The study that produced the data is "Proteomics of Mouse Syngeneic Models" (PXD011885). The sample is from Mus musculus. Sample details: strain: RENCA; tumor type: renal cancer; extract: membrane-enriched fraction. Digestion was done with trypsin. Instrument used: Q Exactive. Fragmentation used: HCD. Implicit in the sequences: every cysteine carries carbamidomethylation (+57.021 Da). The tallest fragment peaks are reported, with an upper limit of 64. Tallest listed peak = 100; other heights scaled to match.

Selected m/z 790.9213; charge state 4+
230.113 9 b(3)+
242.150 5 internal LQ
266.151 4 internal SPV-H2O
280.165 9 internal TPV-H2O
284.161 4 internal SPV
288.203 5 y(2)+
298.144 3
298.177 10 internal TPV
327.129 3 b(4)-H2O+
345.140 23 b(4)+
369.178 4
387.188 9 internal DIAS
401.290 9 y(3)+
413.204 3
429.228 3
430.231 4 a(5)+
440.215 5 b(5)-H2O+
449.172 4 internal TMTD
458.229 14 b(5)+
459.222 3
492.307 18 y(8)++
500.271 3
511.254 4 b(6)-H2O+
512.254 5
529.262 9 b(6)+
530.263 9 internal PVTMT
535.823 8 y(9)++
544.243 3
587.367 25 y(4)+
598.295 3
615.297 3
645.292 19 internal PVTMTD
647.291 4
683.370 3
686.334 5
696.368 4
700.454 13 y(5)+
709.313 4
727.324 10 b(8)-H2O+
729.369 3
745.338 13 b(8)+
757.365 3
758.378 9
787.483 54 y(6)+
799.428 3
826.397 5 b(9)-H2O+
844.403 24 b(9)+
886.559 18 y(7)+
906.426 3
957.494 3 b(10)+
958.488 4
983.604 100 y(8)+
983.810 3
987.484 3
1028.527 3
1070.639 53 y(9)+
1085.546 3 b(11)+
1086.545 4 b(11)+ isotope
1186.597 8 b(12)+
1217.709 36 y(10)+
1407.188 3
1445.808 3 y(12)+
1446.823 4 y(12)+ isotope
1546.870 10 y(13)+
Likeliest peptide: SAADIASEVLQTPVTMTDLFSPVSIWLLR (confidence 0.99)
Molecular formula: C143H230N34O44S | Error: +1.1 ppm | Intensity explained: 86% | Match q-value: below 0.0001 | From protein: UDP-glucuronosyltransferase 1A7 (Ugt1a7, Q6ZQM8) | Position in protein: 227-255 | Protein's organism: Mus musculus